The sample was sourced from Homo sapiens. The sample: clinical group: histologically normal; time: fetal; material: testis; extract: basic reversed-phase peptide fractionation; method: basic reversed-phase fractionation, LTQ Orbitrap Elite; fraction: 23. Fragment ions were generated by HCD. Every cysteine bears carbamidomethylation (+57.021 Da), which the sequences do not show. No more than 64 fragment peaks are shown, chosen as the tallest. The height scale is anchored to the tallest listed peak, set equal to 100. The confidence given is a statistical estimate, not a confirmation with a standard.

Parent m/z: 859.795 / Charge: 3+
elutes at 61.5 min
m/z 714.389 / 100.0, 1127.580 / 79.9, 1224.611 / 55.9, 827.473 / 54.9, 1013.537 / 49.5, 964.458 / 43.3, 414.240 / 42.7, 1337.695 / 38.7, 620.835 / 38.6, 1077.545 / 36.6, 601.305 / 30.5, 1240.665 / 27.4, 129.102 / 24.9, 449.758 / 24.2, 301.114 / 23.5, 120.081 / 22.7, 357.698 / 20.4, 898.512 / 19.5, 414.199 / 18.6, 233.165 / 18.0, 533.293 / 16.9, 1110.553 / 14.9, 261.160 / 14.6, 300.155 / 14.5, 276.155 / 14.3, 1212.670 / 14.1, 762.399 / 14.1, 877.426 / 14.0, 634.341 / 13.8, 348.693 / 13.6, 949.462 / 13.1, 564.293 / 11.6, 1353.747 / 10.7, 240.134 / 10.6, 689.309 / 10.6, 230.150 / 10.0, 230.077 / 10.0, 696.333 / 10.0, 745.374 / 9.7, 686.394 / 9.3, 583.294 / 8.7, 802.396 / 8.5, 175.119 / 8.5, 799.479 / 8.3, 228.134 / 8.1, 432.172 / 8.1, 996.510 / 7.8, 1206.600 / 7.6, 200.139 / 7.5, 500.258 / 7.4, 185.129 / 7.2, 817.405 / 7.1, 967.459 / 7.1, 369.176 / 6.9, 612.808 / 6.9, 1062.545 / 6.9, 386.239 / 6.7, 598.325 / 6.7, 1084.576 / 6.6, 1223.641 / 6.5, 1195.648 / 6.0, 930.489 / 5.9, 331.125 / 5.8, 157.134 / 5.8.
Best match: [Carbamyl]-RQATTIIADNIIFLSDQTKEKE (prob. 0.99)
Molecular formula: C111H185N31O39
Calculated monoisotopic mass: 2576.3446 Da
Explained intensity: 88%
Protein's organism: Homo sapiens
Precursor neutral mass: 2576.363 Da
Peak assignments:
- 120.081: immonium F
- 157.134: internal IA-CO
- 185.129: internal IA
- 200.139: internal NI-CO
- 228.134: internal NI
- 230.077: internal DN
- 230.150: internal TK
- 233.165: internal IF-CO
- 261.160: internal IF
- 276.155: y2
- 300.155: internal IAD
- 301.114: internal ADN
- 331.125: internal SDQ
- 348.693: b6-H2O++
- 357.698: b6++
- 386.239: internal KEK
- 414.199: internal IADN
- 414.240: b7++
- 432.172: internal SDQT
- 449.758: b8++
- 500.258: b4
- 533.293: y4
- 564.293: b10++
- 583.294: b5-H2O
- 601.305: b5
- 612.808: y10++
- 620.835: b11++
- 634.341: y5
- 686.394: a6
- 714.389: b6
- 745.374: y6-NH3
- 762.399: y6
- 799.479: a7
- 827.473: b7
- 877.426: y7
- 898.512: b8
- 964.458: y8
- 996.510: b9-NH3
- 1013.537: b9
- 1077.545: y9
- 1110.553: b10-NH3
- 1127.580: b10
- 1206.600: y10-H2O
- 1212.670: a11
- 1223.641: b11-NH3
- 1224.611: y10
- 1240.665: b11
- 1337.695: y11
- 1353.747: b12